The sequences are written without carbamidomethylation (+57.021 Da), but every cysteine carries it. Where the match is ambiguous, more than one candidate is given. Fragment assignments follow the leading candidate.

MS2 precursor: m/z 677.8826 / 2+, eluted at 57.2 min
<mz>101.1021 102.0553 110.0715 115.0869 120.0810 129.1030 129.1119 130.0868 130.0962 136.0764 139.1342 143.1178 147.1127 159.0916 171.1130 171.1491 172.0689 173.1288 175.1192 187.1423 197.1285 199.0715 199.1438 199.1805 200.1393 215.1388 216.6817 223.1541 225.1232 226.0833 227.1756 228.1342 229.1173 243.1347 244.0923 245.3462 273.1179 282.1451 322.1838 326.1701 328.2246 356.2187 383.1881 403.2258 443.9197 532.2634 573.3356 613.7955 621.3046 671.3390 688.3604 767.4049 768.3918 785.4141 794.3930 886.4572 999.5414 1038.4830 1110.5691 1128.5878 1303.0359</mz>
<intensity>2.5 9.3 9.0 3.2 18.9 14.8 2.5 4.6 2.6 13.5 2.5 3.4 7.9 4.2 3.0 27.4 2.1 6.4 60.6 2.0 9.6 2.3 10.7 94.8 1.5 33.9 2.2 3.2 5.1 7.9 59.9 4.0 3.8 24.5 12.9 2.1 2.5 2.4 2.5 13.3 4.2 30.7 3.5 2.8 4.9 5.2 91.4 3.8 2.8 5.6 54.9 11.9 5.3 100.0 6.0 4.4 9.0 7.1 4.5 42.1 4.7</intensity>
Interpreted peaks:
m/z 785.4141: y7
m/z 199.1805: a2
m/z 573.3356: y5
m/z 175.1192: y1
m/z 227.1756: b2
m/z 688.3604: y6
m/z 1128.5878: y10
m/z 215.1388: int(IT)
m/z 356.2187: b3
m/z 243.1347: int(IE)
m/z 767.4049: y7-H2O
m/z 197.1285: int(IT-H2O)
m/z 102.0553: immonium E
m/z 999.5414: y9
m/z 671.3390: y6-NH3
m/z 768.3918: y7-NH3
m/z 225.1232: int(IE-H2O)
m/z 1110.5691: y10-H2O
m/z 886.4572: y8
m/z 328.2246: a3
m/z 229.1173: int(ID)
m/z 143.1178: int(GI-CO)
m/z 171.1130: int(GI)
m/z 403.2258: y3
m/z 129.1119: immonium R
m/z 273.1179: y2-NH3
m/z 187.1423: int(IT-CO)
ID: IIEITPN(deam)GIIDR
P(correct): 0.99
PTMs: deamidation on N7; Chemical formula: C60H103N15O20; Calculated mass: 1353.7504 Da; Share of listed intensity explained: 75%; Bonds covered: 8 of 11; Order not shown by the fragments: G8-I9, I10-D11

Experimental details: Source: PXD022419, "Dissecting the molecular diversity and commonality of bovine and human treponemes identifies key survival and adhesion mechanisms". Recorded for this sample: material: cell pellet. The protease here was trypsin. What were the spectra measured on? Q Exactive.